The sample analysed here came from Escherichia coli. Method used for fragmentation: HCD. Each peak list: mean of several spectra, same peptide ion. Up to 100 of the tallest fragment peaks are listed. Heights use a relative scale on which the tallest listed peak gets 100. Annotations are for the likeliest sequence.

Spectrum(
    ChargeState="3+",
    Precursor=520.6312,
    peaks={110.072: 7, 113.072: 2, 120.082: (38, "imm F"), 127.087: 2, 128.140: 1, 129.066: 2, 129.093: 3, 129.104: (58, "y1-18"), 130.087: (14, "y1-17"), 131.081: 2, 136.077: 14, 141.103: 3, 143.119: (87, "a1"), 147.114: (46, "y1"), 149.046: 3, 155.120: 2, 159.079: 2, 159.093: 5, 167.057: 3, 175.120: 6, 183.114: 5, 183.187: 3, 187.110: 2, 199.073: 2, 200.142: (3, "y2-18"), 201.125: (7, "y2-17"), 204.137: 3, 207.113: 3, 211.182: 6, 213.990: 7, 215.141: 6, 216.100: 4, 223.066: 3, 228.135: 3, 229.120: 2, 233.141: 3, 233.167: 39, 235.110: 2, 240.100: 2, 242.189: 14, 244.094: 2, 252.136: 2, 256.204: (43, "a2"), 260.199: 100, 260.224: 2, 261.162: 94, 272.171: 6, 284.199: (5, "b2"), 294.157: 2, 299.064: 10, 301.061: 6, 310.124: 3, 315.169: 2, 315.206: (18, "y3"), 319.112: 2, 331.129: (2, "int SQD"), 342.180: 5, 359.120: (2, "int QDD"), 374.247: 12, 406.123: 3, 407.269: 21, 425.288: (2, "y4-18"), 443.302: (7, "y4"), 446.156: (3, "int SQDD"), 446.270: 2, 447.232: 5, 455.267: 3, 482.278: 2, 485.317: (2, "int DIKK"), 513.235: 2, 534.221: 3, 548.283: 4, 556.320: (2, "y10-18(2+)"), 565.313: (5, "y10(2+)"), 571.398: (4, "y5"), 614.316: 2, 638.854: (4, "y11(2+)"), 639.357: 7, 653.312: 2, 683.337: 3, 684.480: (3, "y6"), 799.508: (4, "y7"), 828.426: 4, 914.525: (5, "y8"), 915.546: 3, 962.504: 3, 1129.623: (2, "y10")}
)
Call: (+57.02)-LLFSQDDIKKPAK
Assignment confidence: confident
Other possibilities: none in contention
Modifications: carbamidomethylation on the N-terminus | Formula: C71H118N18O21 | Calculated mass: 1558.8719 Da | Share of listed intensity explained: 43% | Protein: Probable ATP-binding protein YbiT (ybiT, P0A9U3) | Protein positions: 425-437